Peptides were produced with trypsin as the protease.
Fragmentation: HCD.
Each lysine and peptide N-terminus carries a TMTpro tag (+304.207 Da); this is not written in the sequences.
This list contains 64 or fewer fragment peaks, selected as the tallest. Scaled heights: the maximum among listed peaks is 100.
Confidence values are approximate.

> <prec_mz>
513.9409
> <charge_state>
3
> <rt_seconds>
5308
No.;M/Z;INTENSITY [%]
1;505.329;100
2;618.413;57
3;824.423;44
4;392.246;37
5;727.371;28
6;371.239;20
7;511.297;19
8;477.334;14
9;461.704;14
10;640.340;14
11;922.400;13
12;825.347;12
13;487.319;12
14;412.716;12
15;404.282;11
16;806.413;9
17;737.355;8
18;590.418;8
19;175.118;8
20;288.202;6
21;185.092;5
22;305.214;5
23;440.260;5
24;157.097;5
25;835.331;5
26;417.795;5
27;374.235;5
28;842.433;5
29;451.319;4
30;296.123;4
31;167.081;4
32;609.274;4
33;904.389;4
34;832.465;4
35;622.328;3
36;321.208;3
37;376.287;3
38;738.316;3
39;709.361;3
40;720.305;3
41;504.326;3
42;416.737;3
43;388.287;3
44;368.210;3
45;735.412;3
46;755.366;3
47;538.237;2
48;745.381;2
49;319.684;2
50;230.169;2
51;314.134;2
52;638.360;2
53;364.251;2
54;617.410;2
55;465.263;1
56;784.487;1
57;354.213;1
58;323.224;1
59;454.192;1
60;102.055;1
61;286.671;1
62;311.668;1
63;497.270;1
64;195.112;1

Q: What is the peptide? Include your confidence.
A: SILPSEAS[Phospho]PVR - almost certain

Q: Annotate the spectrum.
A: 102.06 = imm(E) | 157.10 = int PS-CO | 167.08 = int PS-H2O | 175.12 = y1 | 185.09 = int PS | 296.12 = int PSE-H2O | 305.21 = cleaved tag | 314.13 = int PSE | 354.21 = y3-NH3 | 364.25 = a1 | 371.24 = y3 | 392.25 = b1 | 412.72 = y8-H3PO4^2+ | 440.26 = y4-H3PO4 | 461.70 = y8^2+ | 477.33 = a2 | 487.32 = b2-H2O | 505.33 = b2 | 511.30 = y5-H3PO4 | 538.24 = y4 | 590.42 = a3 | 609.27 = y5 | 618.41 = b3 | 640.34 = y6-H3PO4 | 720.31 = y6-H2O | 727.37 = y7-H3PO4 | 738.32 = y6 | 784.49 = b5-H2O | 824.42 = y8-H3PO4 | 825.35 = y7 | 904.39 = y8-H2O | 922.40 = y8